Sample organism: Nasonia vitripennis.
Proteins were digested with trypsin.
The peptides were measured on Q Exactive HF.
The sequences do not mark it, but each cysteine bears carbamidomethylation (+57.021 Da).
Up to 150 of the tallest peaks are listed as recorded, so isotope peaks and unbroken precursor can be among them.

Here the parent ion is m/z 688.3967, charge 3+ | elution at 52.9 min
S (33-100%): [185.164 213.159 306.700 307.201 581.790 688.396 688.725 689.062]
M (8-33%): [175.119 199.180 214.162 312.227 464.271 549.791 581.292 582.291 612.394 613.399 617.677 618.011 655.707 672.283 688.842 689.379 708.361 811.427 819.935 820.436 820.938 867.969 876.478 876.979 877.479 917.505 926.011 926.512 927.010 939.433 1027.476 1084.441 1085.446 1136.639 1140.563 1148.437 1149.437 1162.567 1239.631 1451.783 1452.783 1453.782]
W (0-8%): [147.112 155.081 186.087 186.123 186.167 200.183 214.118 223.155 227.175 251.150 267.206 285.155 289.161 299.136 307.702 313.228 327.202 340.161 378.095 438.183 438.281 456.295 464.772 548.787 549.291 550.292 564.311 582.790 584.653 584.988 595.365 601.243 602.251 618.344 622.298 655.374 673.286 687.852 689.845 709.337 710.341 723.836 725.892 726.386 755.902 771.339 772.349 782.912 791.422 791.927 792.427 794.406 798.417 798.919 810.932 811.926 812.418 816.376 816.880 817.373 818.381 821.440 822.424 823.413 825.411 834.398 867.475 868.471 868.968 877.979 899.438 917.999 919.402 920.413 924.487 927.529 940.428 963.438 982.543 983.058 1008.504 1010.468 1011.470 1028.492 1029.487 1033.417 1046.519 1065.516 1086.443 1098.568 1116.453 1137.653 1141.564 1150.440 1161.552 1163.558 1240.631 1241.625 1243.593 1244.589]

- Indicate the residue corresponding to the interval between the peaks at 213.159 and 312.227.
  Observed difference: 99.068. Matching residue: valine (V). Residue mass: 99.068.

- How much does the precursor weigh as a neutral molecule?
  Taking the proton mass 1.00728 off the m/z and then multiplying by 3 gives 2062.168 Da.

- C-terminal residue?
  R = arginine.

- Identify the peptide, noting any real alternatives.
  VLVLGATNRPDSLDPALRR
Chance of being right: 99%
Also possible: none in contention

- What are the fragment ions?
  m/z 175.119: y1
m/z 185.164: a2
m/z 186.167: a2 iso1
m/z 213.159: b2
m/z 214.162: b2 iso1
m/z 306.700: y5++
m/z 307.201: y5++ iso1
m/z 307.702: y5++ iso2
m/z 312.227: b3
m/z 313.228: b3 iso1
m/z 438.281: int PALR
m/z 464.271: y8++
m/z 464.772: y8++ iso1
m/z 584.653: y16+++
m/z 584.988: y16+++ iso1
m/z 595.365: y5-NH3
m/z 612.394: y5
m/z 613.399: y5 iso1
m/z 617.677: y17+++
m/z 618.011: y17+++ iso1
m/z 618.344: y17+++ iso2
m/z 655.374: y18+++
m/z 655.707: y18+++ iso1
m/z 688.396: p+++
m/z 688.725: p+++ iso1
m/z 689.062: p+++ iso2
m/z 755.902: y13++
m/z 782.912: y14-NH3++
m/z 791.422: y14++
m/z 791.927: y14++ iso1
m/z 792.427: y14++ iso2
m/z 810.932: y15-H2O++
m/z 811.427: y15-NH3++
m/z 811.926: y15-NH3++ iso1
m/z 819.935: y15++
m/z 820.436: y15++ iso1
m/z 820.938: y15++ iso2
m/z 821.440: y15++ iso3
m/z 867.475: y16-H2O++
m/z 867.969: y16-NH3++
m/z 868.471: y16-NH3++ iso1
m/z 868.968: y16-NH3++ iso2
m/z 876.478: y16++
m/z 876.979: y16++ iso1
m/z 877.479: y16++ iso2
m/z 877.979: y16++ iso3
m/z 917.505: y17-NH3++
m/z 917.999: y17-NH3++ iso1
m/z 926.011: y17++
m/z 926.512: y17++ iso1
m/z 927.010: y17++ iso2
m/z 927.529: y8
m/z 982.543: y18++
m/z 1136.639: b11
m/z 1451.783: b14
m/z 1452.783: b14 iso1
m/z 1453.782: b14 iso2
Likely co-fragmented peptide: LIDDM[Oxidation]VAYCMK, charge 2, m/z 687.81; its peaks: y1 147.112, b2 227.175, y3 438.183, y4 601.243, y5 672.283, y8 1033.417, y9 1148.437